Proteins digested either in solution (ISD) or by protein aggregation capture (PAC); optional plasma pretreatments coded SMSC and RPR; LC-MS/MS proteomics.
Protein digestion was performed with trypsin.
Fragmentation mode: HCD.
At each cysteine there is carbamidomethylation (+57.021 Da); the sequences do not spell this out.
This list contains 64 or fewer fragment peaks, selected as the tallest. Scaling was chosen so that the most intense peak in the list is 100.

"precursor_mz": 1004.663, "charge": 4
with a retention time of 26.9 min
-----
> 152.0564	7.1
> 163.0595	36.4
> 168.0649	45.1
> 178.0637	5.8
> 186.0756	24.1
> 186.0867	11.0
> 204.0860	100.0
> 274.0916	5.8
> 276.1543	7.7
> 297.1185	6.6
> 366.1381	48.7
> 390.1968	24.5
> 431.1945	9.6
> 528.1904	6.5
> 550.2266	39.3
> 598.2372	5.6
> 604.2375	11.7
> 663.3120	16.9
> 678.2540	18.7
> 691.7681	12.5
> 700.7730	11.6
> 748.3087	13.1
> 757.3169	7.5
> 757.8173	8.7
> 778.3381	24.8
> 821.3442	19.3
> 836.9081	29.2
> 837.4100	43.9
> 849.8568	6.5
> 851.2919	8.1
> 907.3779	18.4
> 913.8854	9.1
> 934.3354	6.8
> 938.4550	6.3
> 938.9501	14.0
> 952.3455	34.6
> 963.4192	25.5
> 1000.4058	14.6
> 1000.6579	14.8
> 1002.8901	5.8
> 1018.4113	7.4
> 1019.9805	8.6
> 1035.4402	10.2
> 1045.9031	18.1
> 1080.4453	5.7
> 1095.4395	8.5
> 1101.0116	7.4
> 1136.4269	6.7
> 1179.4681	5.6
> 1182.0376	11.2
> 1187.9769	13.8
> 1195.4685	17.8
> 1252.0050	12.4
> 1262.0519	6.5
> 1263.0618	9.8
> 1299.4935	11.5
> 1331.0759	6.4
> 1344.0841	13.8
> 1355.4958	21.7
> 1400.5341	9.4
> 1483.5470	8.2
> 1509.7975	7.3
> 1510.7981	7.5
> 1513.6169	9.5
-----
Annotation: QG internal (186.09), y2 (276.15), y3 (390.20), y4 (550.23), y9++ (598.24), b5 (604.24), y5 (663.31), y10++ (678.25), b12-H2O++ (691.77), b12++ (700.77), b13-H2O++ (748.31), b13++ (757.32), b13++ M+1 (757.82), y6 (778.34), b14++ (821.34), b15++ (849.86), b7 (851.29), y7 (907.38), b16++ (913.89), b8-H2O (934.34), b8 (952.35), b17++ (963.42), p-NH3++++ (1000.41), p-NH3++++ M+1 (1000.66), y8-NH3 (1018.41), y8 (1035.44), y18++ (1045.90), y19++ (1095.44), b10 (1136.43), y21-NH3++ (1179.47), y21++ (1187.98), y9 (1195.47), y22++ (1252.01), b11 (1299.49), b25++ (1331.08), y10 (1355.50), b12 (1400.53), y11 (1483.55), b13 (1513.62)
Possible peptides:
1) KDCAESCTPSYTLQGQVSSGTSSTQCCQEDLCNEK [very strong, 99%]
PTMs: only the fixed ones
Molecular formula: C156H251N47O67S5
Share of listed intensity explained: 53%
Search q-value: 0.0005
Precursor neutral mass: 4014.623 Da
Order not fixed by the main ion series: K1-E5, S6-C7, P9-S10, S18-T24, E34-K35